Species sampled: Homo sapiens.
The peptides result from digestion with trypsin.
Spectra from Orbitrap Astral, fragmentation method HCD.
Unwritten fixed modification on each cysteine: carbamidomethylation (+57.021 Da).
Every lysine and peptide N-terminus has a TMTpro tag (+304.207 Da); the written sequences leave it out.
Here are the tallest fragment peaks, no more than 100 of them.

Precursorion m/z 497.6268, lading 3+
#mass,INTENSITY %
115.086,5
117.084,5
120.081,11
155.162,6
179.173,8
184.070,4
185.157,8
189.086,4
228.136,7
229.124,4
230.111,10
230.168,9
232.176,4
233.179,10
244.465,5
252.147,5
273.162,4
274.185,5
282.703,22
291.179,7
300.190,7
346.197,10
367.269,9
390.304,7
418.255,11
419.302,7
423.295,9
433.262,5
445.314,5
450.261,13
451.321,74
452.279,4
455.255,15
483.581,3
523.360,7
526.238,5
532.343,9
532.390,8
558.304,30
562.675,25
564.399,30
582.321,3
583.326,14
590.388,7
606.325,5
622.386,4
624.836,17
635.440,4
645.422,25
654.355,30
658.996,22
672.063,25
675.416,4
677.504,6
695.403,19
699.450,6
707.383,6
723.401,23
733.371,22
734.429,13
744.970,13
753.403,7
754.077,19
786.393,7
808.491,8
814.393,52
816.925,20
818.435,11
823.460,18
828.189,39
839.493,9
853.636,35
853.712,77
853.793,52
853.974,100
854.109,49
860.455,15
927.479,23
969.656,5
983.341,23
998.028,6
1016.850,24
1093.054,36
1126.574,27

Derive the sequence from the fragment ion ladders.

A neutral mass of 1489.859 Da follows from the precursor at m/z 497.6268 with charge 3+.

The b ions, taken from the N-terminus, build up from a proton (1.007):
b1 452.279: +451.272 = F with the terminal +304.21
b2 583.326: +131.047 = M
b3 654.355: +71.029 = A
b4 814.393: +160.038 = C(+57.02)
b5 927.479: +113.086 = L/I
MH+ less water exceeds the last b ion by 545.38, corresponding to a mass that would fit K(+304.21) + L/I

Combined: FMACL<gap 545.38>. These steps give only the mass of each gap. Mass does not tell L from I, so L stands for either.

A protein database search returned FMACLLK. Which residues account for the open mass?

LK[+304.2071] accounts for the 545.38 gap (calc. 545.386).
Its calculated mass is 1489.865 Da, and the precursor gives 1489.859.

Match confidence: 0.95
Peak identities: 451.321 y1 +K, 564.399 y2 +L, 282.703 y2++, 452.279 b1 +F, 583.326 b2 +M, 654.355 b3 +A, 814.393 b4 +C, 927.479 b5 +L, 786.393 a4, 120.081 imm. F